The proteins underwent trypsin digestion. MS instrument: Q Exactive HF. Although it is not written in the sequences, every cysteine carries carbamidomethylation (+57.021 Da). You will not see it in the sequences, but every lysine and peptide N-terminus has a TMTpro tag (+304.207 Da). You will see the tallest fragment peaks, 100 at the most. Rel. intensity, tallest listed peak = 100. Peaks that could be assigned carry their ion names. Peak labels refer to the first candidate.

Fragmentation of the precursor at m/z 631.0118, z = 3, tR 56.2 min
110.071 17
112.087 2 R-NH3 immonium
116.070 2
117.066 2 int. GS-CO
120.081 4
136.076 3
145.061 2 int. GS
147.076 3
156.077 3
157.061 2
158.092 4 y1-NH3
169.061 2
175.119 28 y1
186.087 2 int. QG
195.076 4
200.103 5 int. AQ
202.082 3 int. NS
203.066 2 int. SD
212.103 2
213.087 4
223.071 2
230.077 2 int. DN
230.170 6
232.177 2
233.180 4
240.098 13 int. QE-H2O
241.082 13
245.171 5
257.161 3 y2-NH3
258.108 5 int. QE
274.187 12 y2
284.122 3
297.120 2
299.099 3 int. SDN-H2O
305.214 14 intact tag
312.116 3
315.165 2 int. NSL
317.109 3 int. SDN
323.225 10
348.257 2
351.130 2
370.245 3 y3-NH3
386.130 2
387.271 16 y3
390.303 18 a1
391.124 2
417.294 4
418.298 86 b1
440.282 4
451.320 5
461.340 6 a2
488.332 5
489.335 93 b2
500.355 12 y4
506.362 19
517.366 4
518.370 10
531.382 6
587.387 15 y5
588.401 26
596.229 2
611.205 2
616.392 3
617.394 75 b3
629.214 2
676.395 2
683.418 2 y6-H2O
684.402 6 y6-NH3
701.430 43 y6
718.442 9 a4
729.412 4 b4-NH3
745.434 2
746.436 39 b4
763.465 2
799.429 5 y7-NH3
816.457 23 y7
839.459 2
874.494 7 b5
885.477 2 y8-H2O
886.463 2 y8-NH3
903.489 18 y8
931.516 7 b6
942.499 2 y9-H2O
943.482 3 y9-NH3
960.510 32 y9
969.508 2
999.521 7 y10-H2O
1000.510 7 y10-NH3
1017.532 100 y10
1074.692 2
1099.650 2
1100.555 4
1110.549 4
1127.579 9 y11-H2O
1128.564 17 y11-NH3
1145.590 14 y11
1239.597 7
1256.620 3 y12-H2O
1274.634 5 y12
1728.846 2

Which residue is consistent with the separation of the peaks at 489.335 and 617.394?
Delta = 128.059; match: glutamine (Q) (residue mass 128.059).

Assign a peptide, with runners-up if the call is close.
LAQEQGGSDNSLLVR
Match confidence: 0.99

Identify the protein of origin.
Vacuolar protein sorting-associated protein 51 homolog (Vps51, A6HZC7), residues 356 to 370.

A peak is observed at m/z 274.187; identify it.
Ion y2 is the peak at m/z 274.187: the last 2 residues (VR), charge 1+.